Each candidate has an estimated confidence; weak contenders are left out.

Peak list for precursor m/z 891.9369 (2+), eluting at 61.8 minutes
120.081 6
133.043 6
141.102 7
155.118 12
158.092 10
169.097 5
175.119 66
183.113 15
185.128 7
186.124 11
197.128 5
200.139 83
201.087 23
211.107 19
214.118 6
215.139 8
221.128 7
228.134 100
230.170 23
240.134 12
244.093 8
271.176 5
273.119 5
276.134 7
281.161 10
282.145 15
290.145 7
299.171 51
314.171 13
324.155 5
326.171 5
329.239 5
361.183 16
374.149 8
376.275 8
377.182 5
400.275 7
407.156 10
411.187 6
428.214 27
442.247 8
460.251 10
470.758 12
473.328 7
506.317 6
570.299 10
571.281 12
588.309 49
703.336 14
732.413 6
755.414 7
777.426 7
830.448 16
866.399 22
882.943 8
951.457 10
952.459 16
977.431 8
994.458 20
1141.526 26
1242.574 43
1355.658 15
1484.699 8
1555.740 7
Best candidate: NLAEITFQYDQVADR
How sure: near certain, 99%
Other possibilities: none found
Formula: C78H119N21O27
Theoretical neutral mass: 1781.8584 Da
Precursor error: +0.5 ppm
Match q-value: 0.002
Protein: Paramyosin (A0A286QYA2)
Position in protein: 57-71
Residues the ladder does not order: N1-L2
Marked peaks: 228.134 is b2; 200.139 is a2; 175.119 is y1; 299.171 is b3; 588.309 is y5; 1242.574 is y10; 428.214 is b4; 1141.526 is y9; 201.087 is internal AE; 866.399 is y7; 994.458 is y8; 211.107 is b2-NH3; 361.183 is y3; 1355.658 is y11; 282.145 is b3-NH3; 703.336 is y6; 314.171 is internal LAE; 571.281 is y5-NH3; 158.092 is y1-NH3; 570.299 is y5-H2O; 281.161 is b3-H2O; 407.156 is internal QYD; 460.251 is y4; 977.431 is y8-NH3; 1484.699 is y12; 215.139 is internal IT; 244.093 is internal DQ; 276.134 is internal FQ; 185.128 is internal LA; 290.145 is y2; 1555.740 is y13; 120.081 is imm. F; 411.187 is b4-NH3; 271.176 is a3; 197.128 is internal IT-H2O; 273.119 is y2-NH3; 377.182 is internal TFQ

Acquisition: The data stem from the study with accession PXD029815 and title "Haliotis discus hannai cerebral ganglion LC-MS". Species sampled: Haliotis discus hannai. Digestion enzyme: trypsin. Run on LTQ FT, fragmented with HCD.